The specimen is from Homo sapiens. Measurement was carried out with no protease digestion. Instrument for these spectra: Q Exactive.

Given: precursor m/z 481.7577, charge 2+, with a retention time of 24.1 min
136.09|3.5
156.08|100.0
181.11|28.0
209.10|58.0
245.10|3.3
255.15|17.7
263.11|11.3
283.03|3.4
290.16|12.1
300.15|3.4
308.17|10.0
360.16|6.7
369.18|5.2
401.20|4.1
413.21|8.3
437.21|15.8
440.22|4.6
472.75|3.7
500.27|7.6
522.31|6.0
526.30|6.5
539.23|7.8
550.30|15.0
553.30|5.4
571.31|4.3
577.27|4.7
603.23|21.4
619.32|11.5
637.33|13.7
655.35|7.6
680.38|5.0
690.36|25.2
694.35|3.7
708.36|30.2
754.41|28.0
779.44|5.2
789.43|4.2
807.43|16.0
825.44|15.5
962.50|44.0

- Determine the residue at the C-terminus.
  Histidine, H.

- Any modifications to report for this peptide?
  No, none.

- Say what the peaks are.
  y1 +H at 156.08, y2 +V at 255.15, y4 +SA at 413.21, y5 +I at 526.30, y6 +E at 655.35, y7 +V at 754.41, y8 +A at 825.44, b2 +HA at 209.10, b3 +V at 308.17, b4 +E at 437.21, b5 +I at 550.30, b6 +S at 637.33, b7 +A at 708.36, b8 +V at 807.43, b3-18 at 290.16, b6-18 at 619.32, b7-18 at 690.36, b8-18 at 789.43, a2 at 181.11, a5 at 522.31, a7 at 680.38, a8 at 779.44, prec-18(2+) at 472.75, prec at 962.50, AVE internal at 300.15, EISA internal at 401.20

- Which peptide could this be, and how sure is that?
  HAVEISAVH
Confidence in the match: very high

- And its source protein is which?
  Tudor-interacting repair regulator protein (NUDT16L1, Q9BRJ7), residues 123 to 131.

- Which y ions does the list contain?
  y1, y2, y4, y5, y6, y7 and y8.

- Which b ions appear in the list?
  b2, b3, b4, b5, b6, b7 and b8.

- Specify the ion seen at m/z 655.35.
  The peak at m/z 655.35 belongs to y6, i.e. the last 6 residues (EISAVH), charge 1+.